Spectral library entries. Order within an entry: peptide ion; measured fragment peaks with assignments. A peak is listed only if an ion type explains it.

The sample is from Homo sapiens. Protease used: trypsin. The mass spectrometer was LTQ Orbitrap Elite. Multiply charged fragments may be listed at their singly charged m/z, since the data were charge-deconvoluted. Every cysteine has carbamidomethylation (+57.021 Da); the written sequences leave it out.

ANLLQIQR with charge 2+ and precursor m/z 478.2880
169.06[20] b2-NH3+,
175.12[17] y1+,
186.09[100] b2+,
199.18[9] LL-CO internal,
227.18[5] LL internal,
299.17[35] b3+,
303.18[10] y2+,
412.25[4] b4+,
416.26[34] y3+,
527.29[8] y4-NH3+,
544.32[99] y4+,
657.40[96] y5+,
770.49[39] y6+
Match confidence: 0.99

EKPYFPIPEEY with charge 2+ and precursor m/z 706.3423
120.08[7] immonium F,
136.08[16] immonium Y,
182.08[30] y1+,
199.11[13] PE-CO internal,
227.10[45] PE internal,
233.13[11] PY-CO internal,
240.13[29] b2-H2O+,
258.15[8] b2+,
261.12[18] PY internal,
293.11[44] y2-H2O+,
311.12[10] y2+,
356.15[59] PEE internal,
408.19[17] PYF internal,
519.21[11] y4-H2O+,
537.22[100] y4+,
618.33[19] PYFPI internal,
647.32[10] b5-H2O+,
665.33[17] b5+,
747.36[6] y6+,
857.46[30] b7-H2O+,
875.47[34] b7+,
1101.56[10] b9+,
1230.61[6] b10+
Match confidence: 0.99

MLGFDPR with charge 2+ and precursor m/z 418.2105
120.08[6] immonium F,
175.12[17] y1+,
217.14[55] a2+,
245.13[8] b2+,
255.15[4] y2-NH3+,
272.17[100] y2+,
302.15[3] b3+,
591.29[30] y5+,
704.38[9] y6+
Match confidence: 0.95